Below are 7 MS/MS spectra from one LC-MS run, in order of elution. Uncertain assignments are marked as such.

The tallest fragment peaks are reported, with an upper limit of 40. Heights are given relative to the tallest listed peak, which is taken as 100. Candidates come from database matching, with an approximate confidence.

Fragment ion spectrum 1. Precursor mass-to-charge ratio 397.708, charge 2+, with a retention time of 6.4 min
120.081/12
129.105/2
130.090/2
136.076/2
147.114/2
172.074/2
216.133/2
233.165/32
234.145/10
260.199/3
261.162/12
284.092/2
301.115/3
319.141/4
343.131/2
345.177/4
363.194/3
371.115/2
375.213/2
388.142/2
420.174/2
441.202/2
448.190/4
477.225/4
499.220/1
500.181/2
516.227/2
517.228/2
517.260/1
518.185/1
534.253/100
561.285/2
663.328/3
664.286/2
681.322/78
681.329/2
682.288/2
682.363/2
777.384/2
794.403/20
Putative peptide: LFGNESK (near certain)
Identified fragments:
- imm(F), 120.081
- y1, 147.114
- GN internal, 172.074
- y2-H2O, 216.133
- a2, 233.165
- y2, 234.145
- b2, 261.162
- GNE internal, 301.115
- FGN internal, 319.141
- y3-H2O, 345.177
- y3, 363.194
- y4, 477.225
- y5-NH3, 517.228
- y5, 534.253
- y6-NH3, 664.286
- y6, 681.322
- precursor, 794.403

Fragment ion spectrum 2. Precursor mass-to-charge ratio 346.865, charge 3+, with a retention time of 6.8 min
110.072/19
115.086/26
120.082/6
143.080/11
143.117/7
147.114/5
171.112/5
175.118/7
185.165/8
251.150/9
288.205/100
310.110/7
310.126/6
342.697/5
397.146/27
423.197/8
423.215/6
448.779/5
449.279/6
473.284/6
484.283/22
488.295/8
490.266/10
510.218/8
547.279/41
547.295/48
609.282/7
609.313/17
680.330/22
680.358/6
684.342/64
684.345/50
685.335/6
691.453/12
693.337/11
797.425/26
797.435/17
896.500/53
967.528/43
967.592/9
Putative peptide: AAVIHGSDLR (near certain)
Identified fragments:
- imm(H), 110.072
- a2, 115.086
- b2, 143.080
- AV-CO internal, 143.117
- AV internal, 171.112
- y1, 175.118
- IH internal, 251.150
- y2, 288.205
- HGSD internal, 397.146
- y4, 490.266
- y5, 547.279
- y6, 684.342
- y7, 797.425
- y8, 896.500
- y9, 967.528

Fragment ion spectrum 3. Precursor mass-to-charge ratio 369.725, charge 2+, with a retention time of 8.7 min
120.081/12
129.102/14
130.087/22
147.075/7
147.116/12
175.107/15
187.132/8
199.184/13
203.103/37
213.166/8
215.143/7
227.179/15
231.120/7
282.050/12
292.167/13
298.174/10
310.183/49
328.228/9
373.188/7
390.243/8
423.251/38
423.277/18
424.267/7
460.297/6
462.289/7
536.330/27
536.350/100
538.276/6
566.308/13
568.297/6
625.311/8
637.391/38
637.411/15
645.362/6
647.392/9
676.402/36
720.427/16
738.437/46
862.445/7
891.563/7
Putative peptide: no peptide assigned

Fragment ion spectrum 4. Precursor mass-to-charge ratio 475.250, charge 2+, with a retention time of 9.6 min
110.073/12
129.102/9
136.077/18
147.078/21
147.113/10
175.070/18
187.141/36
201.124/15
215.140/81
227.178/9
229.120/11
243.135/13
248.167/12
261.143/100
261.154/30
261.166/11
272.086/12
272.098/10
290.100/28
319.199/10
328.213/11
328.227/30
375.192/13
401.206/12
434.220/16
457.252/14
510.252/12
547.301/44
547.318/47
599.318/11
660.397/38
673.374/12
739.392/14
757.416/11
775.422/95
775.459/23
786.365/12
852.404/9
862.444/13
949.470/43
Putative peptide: SSDILDATK (near certain)
Identified fragments:
- y1-H2O, 129.102
- a2, 147.078
- y1, 147.113
- b2, 175.070
- b3-H2O, 272.086
- b3, 290.100
- y3, 319.199
- LDAT internal, 401.206
- y4, 434.220
- y5, 547.301
- y6, 660.397
- y7-H2O, 757.416
- y7, 775.422
- y8, 862.444

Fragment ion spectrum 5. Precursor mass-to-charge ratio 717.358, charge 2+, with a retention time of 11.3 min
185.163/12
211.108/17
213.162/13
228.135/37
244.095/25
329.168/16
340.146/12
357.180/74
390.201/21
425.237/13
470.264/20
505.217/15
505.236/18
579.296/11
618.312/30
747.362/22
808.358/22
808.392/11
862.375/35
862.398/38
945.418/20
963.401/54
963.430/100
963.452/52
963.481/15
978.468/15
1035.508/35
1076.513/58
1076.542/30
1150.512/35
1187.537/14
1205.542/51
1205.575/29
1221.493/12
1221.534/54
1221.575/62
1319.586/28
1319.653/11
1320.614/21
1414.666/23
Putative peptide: IVADGGLNDEQFR (near certain)
Identified fragments:
- a2, 185.163
- b2, 213.162
- y4, 579.296
- y6, 808.358
- y8, 978.468
- y10, 1150.512
- y11, 1221.534
- y12, 1320.614

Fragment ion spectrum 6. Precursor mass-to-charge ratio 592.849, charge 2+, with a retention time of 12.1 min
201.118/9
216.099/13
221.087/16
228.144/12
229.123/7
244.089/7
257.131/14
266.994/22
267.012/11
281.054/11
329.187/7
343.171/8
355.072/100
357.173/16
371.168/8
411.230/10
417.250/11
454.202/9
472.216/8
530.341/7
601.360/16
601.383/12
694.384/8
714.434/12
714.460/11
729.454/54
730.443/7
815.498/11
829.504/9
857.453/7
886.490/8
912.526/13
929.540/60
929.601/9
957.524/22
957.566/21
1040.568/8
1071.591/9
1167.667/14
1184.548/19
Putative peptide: INEVPLVVSSK (very likely)
Identified fragments:
- a3, 329.187
- b3, 357.173
- y7, 729.454
- y9, 957.566
- y10, 1071.591

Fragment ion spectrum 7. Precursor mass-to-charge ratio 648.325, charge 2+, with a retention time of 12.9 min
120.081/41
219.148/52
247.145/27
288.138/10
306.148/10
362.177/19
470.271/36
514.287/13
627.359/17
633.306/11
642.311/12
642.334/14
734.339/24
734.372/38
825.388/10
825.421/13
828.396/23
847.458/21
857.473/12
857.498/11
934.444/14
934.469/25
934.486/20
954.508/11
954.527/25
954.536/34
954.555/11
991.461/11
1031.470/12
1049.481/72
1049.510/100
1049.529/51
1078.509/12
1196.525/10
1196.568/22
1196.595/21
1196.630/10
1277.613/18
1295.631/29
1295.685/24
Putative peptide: VFDSLTDEELK (very likely)
Identified fragments:
- imm(F), 120.081
- a2, 219.148
- b2, 247.145
- b3, 362.177
- y5, 633.306
- y8, 934.469
- y9-H2O, 1031.470
- y9, 1049.510
- y10, 1196.568
- precursor, 1295.631

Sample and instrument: Sample source (organism): Strongyloides stercoralis. The protease here was trypsin. Measured on TripleTOF 5600.